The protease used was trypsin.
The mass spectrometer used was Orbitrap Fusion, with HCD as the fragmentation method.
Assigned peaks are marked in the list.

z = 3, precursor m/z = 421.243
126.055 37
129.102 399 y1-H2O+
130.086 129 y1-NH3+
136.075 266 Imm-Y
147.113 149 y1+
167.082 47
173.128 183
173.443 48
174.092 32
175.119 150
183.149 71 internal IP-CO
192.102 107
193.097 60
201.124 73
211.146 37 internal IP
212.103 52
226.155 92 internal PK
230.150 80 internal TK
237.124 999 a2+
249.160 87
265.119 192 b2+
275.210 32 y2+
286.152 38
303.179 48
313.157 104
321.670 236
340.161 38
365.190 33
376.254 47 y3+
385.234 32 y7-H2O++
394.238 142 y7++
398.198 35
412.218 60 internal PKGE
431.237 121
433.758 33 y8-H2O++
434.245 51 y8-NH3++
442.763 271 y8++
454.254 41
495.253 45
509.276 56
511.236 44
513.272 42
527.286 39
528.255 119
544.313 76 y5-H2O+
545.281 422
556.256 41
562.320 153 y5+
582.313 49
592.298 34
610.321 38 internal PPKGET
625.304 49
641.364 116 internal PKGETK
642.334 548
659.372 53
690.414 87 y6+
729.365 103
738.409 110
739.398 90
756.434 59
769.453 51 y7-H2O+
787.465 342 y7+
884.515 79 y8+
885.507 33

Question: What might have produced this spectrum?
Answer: TYIPPKGETKK
Probability: 99%

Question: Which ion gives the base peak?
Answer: Peak at m/z 237.124, assigned a2+: the first 2 residues (TY), charge 1+, minus CO.

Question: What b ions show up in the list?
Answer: b2.

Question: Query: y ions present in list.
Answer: y1, y2, y3, y5, y6, y7 and y8.

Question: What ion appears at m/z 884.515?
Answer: The signal at m/z 884.515 is annotated y8+: the last 8 residues (PPKGETKK), charge 1+.